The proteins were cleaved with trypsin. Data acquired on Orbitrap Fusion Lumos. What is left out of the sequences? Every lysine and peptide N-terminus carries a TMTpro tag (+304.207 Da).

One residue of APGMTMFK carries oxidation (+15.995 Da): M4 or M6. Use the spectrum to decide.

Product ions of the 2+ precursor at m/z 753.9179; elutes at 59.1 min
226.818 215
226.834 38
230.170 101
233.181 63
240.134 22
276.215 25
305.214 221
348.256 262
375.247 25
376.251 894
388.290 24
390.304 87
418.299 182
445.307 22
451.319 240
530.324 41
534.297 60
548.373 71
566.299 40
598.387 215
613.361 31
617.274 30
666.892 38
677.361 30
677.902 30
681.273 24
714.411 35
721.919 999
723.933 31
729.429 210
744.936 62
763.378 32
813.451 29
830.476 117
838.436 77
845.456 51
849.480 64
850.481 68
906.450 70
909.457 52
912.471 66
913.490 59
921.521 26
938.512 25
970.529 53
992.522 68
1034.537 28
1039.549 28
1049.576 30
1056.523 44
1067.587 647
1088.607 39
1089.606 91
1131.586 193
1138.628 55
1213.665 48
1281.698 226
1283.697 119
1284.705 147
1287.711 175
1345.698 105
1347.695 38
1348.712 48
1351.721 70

Supporting ion data: b4 at 677.361, y3 at 729.429 and y4 at 830.476. Fit: M4, not M6. M4 is the site: APGM[+15.9949]TMFK.

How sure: secure
Identified fragments:
451.32,y1
598.39,y2
729.43,y3
830.48,y4
1034.54,y6
1131.59,y7
566.30,y7(2+)
376.25,b1
530.32,b3
677.36,b4
909.46,b6
1056.52,b7
813.45,y4-NH3
970.53,y6-CH4SO
1067.59,y7-CH4SO
534.30,y7-CH4SO(2+)
613.36,b4-CH4SO
714.41,b5-CH4SO
845.46,b6-CH4SO
992.52,b7-CH4SO
348.26,a1
445.31,a2
721.92,parent-CH4SO(2+)
681.27,int PGM[+15.9949]TMF
305.21,whole tag